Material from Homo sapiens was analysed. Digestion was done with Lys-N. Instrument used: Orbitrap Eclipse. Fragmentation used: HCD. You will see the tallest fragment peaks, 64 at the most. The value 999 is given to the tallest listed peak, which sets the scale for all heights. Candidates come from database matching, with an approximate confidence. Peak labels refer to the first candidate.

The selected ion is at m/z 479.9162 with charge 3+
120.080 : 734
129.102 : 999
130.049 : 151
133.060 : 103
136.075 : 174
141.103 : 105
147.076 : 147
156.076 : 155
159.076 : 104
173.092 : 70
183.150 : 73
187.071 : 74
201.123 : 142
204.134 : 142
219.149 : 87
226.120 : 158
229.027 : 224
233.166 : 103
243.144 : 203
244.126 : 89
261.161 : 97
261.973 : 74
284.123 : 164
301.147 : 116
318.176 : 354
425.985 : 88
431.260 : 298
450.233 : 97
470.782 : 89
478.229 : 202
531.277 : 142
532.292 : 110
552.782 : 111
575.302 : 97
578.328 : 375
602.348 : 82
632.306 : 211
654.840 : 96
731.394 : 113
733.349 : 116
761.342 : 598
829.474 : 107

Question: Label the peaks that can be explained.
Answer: 204.134 -> y(2)+; 318.176 -> y(3)+; 431.260 -> y(4)+; 578.328 -> y(5)+; 478.229 -> b(4)+; 632.306 -> b(6)+; 761.342 -> b(7)+; 301.147 -> y(3)-NH3+; 450.233 -> a(4)+; 733.349 -> a(7)+; 159.076 -> internal GE-CO; 187.071 -> internal GE; 233.166 -> internal FI-CO; 243.144 -> internal NK; 261.161 -> internal FI; 284.123 -> internal GEP; 120.080 -> F immonium; 136.075 -> Y immonium

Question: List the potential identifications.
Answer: KYGEPGEVFINKG, high

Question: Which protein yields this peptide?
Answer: Splicing factor, proline- and glutamine-rich (SFPQ, P23246), residues 319 to 331.

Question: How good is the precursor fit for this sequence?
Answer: The calculated m/z equals 479.9173; accordingly, the error equals -2.2 ppm.

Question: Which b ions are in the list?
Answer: b4, b6 and b7.

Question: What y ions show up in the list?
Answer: y2, y3, y4 and y5.